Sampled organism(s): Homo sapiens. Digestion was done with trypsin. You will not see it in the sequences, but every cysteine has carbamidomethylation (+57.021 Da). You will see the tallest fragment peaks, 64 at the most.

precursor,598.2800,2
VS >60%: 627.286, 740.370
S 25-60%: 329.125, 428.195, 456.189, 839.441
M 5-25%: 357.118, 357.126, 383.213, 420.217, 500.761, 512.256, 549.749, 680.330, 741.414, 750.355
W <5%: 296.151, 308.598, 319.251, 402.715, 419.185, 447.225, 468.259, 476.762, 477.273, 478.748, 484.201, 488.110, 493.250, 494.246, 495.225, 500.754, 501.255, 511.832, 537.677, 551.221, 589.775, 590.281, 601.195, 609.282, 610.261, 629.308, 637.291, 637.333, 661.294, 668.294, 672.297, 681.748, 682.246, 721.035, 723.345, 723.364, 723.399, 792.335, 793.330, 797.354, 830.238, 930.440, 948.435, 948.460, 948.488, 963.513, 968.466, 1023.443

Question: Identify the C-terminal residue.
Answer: R (arginine).

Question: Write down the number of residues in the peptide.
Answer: 9 residues in total.

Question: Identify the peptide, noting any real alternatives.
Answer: Y[Phospho]LVIDEAHR (secure, 99%)

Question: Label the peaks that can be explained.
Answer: 383.213 -> y3, 512.256 -> y4, 627.286 -> y5, 740.370 -> y6, 839.441 -> y7, 420.217 -> y7++, 476.762 -> y8++, 357.118 -> b2, 456.189 -> b3, 494.246 -> y4-H2O, 495.225 -> y4-NH3, 609.282 -> y5-H2O, 610.261 -> y5-NH3, 723.345 -> y6-NH3, 468.259 -> y8-NH3++, 329.125 -> a2, 428.195 -> a3, 589.775 -> p-NH3++, 590.281 -> p-NH3++ M+1

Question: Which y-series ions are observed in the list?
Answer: y3, y4, y5, y6, y7 and y8.

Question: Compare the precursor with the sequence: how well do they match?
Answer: The deviation from the calculated m/z of 598.2790 is +1.7 ppm.

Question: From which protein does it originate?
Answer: SWI/SNF-related matrix-associated actin-dependent regulator of chromatin subfamily A member 5 (SMARCA5, O60264), residues 304 to 312 (not unique: other genes encoding it, 1).

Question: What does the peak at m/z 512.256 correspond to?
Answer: m/z 512.256 is due to y4, that is, the last 4 residues (EAHR), charge 1+.